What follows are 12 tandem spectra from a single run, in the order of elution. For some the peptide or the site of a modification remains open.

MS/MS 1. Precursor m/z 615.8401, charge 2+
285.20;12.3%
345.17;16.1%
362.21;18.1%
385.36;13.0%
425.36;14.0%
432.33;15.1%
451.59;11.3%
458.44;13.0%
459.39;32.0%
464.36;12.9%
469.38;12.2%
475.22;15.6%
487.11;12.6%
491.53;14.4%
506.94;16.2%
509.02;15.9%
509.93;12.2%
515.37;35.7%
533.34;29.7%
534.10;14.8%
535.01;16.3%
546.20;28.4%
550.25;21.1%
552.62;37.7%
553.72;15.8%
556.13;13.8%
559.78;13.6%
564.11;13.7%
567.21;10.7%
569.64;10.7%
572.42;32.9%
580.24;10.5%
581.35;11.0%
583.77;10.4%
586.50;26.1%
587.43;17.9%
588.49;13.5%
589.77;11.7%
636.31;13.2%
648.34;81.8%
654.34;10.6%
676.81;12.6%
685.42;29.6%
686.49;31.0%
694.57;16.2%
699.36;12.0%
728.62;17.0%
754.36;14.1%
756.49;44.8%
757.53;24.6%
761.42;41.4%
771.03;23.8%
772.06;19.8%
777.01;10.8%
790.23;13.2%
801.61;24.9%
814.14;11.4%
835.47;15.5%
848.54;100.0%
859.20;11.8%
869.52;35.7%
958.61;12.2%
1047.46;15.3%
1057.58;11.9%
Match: CEEIAIIPSKK (prob. 85%)
Ion assignments: 459.39 = y4+; 572.42 = y5+ +I; 685.42 = y6+ +I; 756.49 = y7+ +A; 869.52 = y8+ +I; 475.22 = b4+; 546.20 = b5+ +A; 754.36 = b7-H2O+; 362.21 = y3+ or b3+; 757.53 = y7+ isotope

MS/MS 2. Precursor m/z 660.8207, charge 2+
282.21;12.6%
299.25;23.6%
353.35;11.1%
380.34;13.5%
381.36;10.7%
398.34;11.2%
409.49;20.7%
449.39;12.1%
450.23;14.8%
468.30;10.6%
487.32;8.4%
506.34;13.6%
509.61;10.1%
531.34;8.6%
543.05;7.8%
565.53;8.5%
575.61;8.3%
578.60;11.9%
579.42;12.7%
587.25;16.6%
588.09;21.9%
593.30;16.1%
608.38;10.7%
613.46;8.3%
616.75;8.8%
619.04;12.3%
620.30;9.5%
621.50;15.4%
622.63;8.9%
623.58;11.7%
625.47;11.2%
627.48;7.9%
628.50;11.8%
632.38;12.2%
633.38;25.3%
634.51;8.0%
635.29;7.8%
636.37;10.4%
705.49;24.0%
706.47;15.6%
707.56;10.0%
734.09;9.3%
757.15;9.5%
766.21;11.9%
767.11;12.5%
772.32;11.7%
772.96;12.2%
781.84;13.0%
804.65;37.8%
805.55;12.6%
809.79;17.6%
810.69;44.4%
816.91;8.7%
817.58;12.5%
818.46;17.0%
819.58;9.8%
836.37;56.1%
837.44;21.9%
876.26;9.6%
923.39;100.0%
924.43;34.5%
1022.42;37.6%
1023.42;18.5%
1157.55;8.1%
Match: QGIVSWGSGCAQK (prob. 90%)
Ion assignments: 506.34 = y5+; 593.30 = y6+ +S; 836.37 = y8+ +WG; 923.39 = y9+ +S; 1022.42 = y10+ +V; 299.25 = b3+ +QGI; 398.34 = b4+ +V; 282.21 = b3-NH3+; 380.34 = b4-H2O+; 468.30 = b5-NH3+; 1157.55 = b12-NH3+; 837.44 = y8+ isotope; 924.43 = y9+ isotope; 1023.42 = y10+ isotope

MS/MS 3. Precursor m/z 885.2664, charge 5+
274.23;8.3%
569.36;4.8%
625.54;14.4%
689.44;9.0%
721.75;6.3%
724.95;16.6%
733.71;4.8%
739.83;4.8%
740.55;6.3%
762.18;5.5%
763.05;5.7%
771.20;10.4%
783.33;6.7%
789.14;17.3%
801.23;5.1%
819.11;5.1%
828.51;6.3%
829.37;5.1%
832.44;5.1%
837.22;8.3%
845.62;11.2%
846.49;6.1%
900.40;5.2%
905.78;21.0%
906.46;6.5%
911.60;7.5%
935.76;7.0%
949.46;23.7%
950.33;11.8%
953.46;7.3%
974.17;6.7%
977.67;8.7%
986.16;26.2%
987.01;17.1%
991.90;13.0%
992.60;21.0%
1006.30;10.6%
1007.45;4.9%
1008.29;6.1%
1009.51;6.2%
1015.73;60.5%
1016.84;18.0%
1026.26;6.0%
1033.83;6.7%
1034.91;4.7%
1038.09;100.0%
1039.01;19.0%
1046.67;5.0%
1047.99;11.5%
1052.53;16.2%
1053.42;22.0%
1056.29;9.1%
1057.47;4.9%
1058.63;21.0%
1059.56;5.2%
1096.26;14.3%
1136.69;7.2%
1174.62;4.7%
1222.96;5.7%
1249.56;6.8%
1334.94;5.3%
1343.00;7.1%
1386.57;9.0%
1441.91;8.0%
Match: KLHEEEIQELQAQIQEQHVQIDVDVSKPDLTAALRDVR with an M+1 precursor (prob. 85%)
Share of listed intensity explained: 48%
Ion assignments: 274.23 = y2+ +VR; 1441.91 = y13+; 828.51 = y15++ +DV; 1056.29 = y19++; 911.60 = y24+++; 949.46 = y25+++ +I; 1015.73 = y27+++ +AQ; 1058.63 = y28+++ +Q; 1096.26 = y29+++ +L; 1249.56 = b10+; 625.54 = b10++; 689.44 = b11++ +Q; 724.95 = b12++ +A; 789.14 = b13++ +Q; 845.62 = b14++ +I; 974.17 = b16++ +QE; 1038.09 = b17++ +Q; 771.20 = y14++ or b19+++; 991.90 = y26+++ or y18++

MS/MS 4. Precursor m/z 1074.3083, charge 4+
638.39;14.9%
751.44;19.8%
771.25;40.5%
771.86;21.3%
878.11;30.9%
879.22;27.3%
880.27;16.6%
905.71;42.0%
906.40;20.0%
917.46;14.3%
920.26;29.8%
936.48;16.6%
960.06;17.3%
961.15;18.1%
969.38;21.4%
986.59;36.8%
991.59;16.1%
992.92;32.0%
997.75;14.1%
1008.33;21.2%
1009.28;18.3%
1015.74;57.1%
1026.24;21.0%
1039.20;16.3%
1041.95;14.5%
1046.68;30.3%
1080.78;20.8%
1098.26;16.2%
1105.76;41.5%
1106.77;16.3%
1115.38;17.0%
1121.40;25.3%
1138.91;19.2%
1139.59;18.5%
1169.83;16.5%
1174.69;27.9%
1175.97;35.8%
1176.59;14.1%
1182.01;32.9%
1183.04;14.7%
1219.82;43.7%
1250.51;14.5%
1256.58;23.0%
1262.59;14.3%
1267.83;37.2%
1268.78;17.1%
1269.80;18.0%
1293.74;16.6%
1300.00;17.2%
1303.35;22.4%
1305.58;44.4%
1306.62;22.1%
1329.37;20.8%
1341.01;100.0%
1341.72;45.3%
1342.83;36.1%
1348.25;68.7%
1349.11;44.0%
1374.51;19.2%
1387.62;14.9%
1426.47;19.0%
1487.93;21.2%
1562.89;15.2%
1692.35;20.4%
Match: LHEEEIQELQAQIQEQHVQIDVDVSKPDLTAALRDVR with an M+1 precursor (prob. 80%)
Ion assignments: 878.11 = y16++; 1105.76 = y20++; 1015.74 = y27+++; 1182.01 = y31+++; 1262.59 = y33+++ +EI; 1305.58 = y34+++ +E; 638.39 = b5+; 751.44 = b6+ +I; 1008.33 = b8+ +QE; 1121.40 = b9+ +L; 1250.51 = b33+++; 1341.01 = b35+++ +RD; 771.25 = b19+++ or y14++

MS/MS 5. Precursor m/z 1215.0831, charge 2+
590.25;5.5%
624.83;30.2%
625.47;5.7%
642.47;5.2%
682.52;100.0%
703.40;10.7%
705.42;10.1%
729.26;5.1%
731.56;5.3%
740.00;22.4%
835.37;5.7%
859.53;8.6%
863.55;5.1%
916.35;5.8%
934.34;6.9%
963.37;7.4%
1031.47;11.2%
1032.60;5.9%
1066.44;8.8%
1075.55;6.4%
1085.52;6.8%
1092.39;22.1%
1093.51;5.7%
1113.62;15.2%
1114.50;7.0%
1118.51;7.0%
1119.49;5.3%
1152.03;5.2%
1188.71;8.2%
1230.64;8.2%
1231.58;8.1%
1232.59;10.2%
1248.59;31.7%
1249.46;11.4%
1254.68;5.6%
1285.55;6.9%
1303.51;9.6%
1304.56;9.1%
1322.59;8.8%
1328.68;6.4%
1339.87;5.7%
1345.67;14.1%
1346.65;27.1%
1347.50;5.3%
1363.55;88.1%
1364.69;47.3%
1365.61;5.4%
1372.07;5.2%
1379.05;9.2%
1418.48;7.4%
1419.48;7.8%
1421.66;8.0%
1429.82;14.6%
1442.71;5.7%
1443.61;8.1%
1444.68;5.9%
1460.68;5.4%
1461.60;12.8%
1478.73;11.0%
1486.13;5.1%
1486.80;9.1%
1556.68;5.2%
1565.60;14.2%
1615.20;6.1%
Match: AMGIMNSFVN[+0.9840]DIFERIAGEASR (prob. 90%)
Share of listed intensity explained: 61%
Ion assignments: 703.40 = y7+; 859.53 = y8+ +R; 1248.59 = y11+ +IFE; 624.83 = y11++; 1363.55 = y12+ +D; 682.52 = y12++; 1478.73 = y13+ +N[+0.9840]; 740.00 = y13++; 1085.52 = y19++; 705.42 = b7+; 1066.44 = b10+ +FVN[+0.9840]; 1118.51 = y10-NH3+; 1230.64 = y11-H2O+; 1345.67 = y12-H2O+; 1346.65 = y12-NH3+; 1460.68 = y13-H2O+; 1461.60 = y13-NH3+; 835.37 = b8-NH3+; 934.34 = b9-NH3+; 1119.49 = y10-NH3+ isotope; 1231.58 = y11-H2O+ isotope; 1249.46 = y11+ isotope; 1347.50 = y12-NH3+ isotope; 1364.69 = y12+ isotope

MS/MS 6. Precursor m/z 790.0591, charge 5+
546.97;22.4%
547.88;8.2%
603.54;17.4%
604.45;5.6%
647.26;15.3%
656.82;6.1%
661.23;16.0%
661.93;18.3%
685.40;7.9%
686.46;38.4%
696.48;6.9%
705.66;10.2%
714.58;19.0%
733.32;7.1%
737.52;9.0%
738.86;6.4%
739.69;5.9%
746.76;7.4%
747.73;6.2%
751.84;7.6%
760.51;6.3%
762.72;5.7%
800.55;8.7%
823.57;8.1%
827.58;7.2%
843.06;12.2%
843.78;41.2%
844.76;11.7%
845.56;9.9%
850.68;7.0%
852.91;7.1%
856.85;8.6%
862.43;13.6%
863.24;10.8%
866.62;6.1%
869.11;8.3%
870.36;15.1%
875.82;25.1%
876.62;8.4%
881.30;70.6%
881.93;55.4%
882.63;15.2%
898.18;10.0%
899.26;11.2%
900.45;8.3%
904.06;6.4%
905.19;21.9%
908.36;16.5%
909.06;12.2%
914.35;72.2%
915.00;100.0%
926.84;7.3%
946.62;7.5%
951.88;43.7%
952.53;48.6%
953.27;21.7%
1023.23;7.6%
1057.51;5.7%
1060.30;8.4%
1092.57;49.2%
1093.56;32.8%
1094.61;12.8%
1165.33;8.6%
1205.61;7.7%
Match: no confident match

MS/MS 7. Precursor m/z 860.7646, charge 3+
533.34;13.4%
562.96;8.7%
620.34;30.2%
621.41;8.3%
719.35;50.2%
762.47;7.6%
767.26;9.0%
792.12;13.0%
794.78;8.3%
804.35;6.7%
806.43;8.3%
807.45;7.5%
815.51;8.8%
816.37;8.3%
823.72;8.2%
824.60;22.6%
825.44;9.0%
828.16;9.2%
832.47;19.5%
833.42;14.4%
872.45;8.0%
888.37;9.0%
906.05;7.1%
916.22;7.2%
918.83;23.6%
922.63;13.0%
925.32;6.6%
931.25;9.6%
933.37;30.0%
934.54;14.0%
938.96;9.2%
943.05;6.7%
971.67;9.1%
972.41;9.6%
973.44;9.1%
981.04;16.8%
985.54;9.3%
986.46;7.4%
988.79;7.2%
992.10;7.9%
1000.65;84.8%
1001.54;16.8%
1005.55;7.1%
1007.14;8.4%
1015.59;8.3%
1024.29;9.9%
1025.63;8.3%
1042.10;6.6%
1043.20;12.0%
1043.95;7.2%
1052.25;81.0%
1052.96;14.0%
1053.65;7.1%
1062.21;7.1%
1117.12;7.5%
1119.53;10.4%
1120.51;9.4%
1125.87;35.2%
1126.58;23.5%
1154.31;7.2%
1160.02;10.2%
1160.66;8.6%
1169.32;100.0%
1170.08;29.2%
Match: N[+0.9840]QSFCPTVNLDKLWTLVSEQTR (prob. 55%); NQ[+0.9840]SFCPTVNLDKLWTLVSEQTR (prob. 15%); NQSFCPTVN[+0.9840]LDKLWTLVSEQTR (prob. 15%)
Ion assignments (top candidate): 533.34 = y4+; 620.34 = y5+ +S; 719.35 = y6+ +V; 832.47 = y7+ +L; 933.37 = y8+ +T; 1119.53 = y9+ +W; 1000.65 = y17++; 1052.25 = y18++ +C; 1125.87 = y19++ +F; 1169.32 = y20++ +S; 824.60 = b14++; 981.04 = b17++ +TLV; 943.05 = y16-H2O++; 922.63 = b16-H2O++; 815.51 = b14-H2O++ or y7-NH3+; 621.41 = y5+ isotope; 934.54 = y8+ isotope; 1120.51 = y9+ isotope

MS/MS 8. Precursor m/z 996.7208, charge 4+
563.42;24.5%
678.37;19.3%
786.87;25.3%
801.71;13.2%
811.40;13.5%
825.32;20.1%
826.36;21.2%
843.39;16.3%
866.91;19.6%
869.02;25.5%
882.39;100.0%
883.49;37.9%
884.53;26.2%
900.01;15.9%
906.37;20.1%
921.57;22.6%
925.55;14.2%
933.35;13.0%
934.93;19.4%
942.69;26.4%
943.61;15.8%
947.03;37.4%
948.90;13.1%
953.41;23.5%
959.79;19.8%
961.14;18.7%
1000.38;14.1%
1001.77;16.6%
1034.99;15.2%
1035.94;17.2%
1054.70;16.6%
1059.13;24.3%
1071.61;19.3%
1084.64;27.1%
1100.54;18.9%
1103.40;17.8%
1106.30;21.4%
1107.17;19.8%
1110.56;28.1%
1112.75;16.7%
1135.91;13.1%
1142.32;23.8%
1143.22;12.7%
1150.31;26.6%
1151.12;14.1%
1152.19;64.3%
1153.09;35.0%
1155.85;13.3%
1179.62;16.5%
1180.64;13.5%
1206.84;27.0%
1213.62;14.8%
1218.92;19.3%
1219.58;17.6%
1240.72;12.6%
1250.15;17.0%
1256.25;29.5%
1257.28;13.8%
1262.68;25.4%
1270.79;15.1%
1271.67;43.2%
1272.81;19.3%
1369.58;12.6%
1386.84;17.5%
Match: SLESLHSFVAAATKELMWLN[+0.9840]EKEEEEVGFDWSDR (prob. 25%); SLESLHSFVAAATKELMWLNEKEEEEVGFDWSDR with an M+1 precursor (prob. 5%)
Ion assignments (top candidate): 563.42 = y4+; 678.37 = y5+ +D; 825.32 = y6+ +F; 882.39 = y7+ +G; 1110.56 = y9+ +EV; 1271.67 = y20++; 1152.19 = y29+++; 1071.61 = b10+; 1213.62 = b12+ +AA; 1001.77 = b18++; 883.49 = y7+ isotope

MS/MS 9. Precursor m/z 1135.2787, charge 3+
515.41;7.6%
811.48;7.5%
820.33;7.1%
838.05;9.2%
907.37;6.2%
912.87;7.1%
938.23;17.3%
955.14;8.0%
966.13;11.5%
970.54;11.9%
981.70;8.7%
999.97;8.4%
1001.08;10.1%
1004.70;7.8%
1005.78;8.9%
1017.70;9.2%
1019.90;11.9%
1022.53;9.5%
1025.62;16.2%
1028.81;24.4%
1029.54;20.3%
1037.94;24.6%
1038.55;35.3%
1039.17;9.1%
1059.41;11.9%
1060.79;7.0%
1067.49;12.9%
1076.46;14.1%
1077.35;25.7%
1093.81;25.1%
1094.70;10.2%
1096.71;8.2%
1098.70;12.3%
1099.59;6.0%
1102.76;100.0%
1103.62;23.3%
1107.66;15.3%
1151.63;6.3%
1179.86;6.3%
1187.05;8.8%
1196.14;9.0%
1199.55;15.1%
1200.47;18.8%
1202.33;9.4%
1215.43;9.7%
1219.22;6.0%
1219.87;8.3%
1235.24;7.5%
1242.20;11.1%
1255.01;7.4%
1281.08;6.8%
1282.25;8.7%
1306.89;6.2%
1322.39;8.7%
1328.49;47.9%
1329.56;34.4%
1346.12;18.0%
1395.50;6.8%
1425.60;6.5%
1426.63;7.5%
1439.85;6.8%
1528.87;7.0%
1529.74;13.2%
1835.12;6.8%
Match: none found

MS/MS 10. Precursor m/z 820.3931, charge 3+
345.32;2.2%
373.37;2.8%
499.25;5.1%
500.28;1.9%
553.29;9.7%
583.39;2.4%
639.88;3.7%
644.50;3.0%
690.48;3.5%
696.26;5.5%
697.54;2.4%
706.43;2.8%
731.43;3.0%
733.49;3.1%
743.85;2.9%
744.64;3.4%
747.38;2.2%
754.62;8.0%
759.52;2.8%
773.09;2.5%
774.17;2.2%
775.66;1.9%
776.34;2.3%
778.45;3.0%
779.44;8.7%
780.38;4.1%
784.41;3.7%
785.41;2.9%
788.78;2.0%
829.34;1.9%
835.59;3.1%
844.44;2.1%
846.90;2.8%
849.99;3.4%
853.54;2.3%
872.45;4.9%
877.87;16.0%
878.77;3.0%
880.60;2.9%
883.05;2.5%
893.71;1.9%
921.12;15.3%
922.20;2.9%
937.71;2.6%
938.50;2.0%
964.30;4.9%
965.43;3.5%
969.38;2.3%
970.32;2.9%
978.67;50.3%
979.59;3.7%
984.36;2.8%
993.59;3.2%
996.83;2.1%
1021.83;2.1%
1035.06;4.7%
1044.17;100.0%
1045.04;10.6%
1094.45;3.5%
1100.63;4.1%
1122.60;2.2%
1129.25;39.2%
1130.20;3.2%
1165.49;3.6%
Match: AMGIMN[+0.9840]SFVNDIFERIASEASR (prob. 70%); AMGIMNSFVN[+0.9840]DIFERIASEASR (prob. 25%)
Ion assignments (top candidate): 733.49 = y7+; 1165.49 = y10+ +FER; 639.88 = y11++ +I; 697.54 = y12++ +D; 754.62 = y13++ +N; 877.87 = y15++ +FV; 921.12 = y16++ +S; 978.67 = y17++ +N[+0.9840]; 1044.17 = y18++ +M; 1100.63 = y19++ +I; 1129.25 = y20++ +G; 706.43 = b7+

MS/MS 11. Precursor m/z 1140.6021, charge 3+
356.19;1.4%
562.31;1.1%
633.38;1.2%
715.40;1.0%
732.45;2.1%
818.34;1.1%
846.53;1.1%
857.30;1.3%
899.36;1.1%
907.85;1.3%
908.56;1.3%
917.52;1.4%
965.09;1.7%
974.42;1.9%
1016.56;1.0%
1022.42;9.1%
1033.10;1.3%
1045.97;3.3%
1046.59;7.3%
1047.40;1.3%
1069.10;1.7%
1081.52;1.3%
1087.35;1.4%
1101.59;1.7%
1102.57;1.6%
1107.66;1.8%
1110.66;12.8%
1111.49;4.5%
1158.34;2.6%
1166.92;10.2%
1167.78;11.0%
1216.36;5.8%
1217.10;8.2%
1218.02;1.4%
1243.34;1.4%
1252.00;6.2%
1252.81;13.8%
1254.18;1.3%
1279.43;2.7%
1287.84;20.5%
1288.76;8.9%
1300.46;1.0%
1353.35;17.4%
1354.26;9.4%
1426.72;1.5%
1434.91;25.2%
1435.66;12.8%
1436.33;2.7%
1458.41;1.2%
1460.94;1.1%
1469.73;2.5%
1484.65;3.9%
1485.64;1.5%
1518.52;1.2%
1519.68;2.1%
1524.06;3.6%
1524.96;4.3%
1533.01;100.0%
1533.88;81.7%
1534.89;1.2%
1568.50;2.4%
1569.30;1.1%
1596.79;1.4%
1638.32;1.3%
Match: VGAGAPVYMAAVLEYLTAEILELAGNAARDN[+0.9840]KK (prob. 55%); VGAGAPVYMAAVLEYLTAEILELAGN[+0.9840]AARDNKK (prob. 15%); VGAGAPVYMAAVLEYLTAEILELAGNAAR[+0.9840]DNKK (prob. 15%)
Ion assignments (top candidate): 732.45 = y6+; 1287.84 = y12+; 1110.66 = y20++; 1166.92 = y21++ +L; 1217.10 = y22++ +V; 1353.35 = y25++ +MAA; 1434.91 = y26++ +Y; 1484.65 = y27++ +V; 1533.01 = y28++ +P; 1022.42 = y28+++; 1568.50 = y29++ +A; 1158.34 = y21-H2O++; 1524.06 = y28-H2O++; 1288.76 = y12+ isotope

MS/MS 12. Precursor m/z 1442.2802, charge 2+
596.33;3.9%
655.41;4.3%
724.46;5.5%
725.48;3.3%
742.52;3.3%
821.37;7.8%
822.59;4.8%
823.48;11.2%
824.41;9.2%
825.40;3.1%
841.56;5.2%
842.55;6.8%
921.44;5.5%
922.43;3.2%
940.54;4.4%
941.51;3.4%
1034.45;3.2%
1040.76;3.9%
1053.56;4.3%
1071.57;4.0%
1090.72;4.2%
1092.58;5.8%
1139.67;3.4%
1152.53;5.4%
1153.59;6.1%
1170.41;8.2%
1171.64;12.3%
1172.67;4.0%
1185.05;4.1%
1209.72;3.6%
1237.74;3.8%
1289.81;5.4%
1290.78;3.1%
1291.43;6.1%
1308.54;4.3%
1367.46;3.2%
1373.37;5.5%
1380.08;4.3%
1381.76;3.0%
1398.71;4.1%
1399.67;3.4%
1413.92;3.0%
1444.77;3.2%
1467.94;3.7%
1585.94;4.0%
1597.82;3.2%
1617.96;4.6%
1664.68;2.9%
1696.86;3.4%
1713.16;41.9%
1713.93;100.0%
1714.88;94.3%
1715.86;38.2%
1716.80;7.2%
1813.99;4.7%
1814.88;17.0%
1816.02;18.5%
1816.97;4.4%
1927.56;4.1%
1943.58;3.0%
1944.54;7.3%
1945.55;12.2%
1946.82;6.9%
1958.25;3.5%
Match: no confident match

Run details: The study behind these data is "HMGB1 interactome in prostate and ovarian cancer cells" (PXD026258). This one is from Homo sapiens. The sample: material: cancer cells. Digest: trypsin. Data were collected with CID fragmentation on LTQ Orbitrap Velos. MS2 resolution: low (0.5 m/z tolerance).